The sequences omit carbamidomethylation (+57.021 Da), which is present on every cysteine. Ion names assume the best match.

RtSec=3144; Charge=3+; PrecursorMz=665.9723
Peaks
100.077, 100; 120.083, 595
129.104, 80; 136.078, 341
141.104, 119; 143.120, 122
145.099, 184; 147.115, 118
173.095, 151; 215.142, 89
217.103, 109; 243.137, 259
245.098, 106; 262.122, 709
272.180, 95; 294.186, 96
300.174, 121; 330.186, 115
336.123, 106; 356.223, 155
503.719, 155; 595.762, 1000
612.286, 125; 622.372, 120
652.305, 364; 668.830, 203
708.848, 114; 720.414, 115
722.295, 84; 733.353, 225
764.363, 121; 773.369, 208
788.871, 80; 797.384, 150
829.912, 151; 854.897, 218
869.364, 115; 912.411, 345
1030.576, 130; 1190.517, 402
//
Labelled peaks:
- 612.286: y10++
- 668.830: y11++
- 733.353: y12++
- 797.384: y13++
- 854.897: y14++
- 912.411: y15++
- 173.095: b2
- 788.871: y13-NH3++
- 145.099: a2
Sequences that fit: {"ATDDQELMEAVSEDMRR": "90%"}
Mods: none; Calculated monoisotopic mass: 1994.8674 Da; Mass error: +13.9 ppm; Share of listed intensity explained: 21%; Backbone bonds with an ion: 6 of 16; Observed mass: 1994.895 Da

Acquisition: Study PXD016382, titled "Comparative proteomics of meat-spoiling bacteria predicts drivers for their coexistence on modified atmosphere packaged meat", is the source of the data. The sample: material: bacterial cells; medium: meat simulation medium; time: exponential growth phase. Digestion: trypsin. The measurements used Q Exactive HF-X as the mass spectrometer and HCD for fragmentation.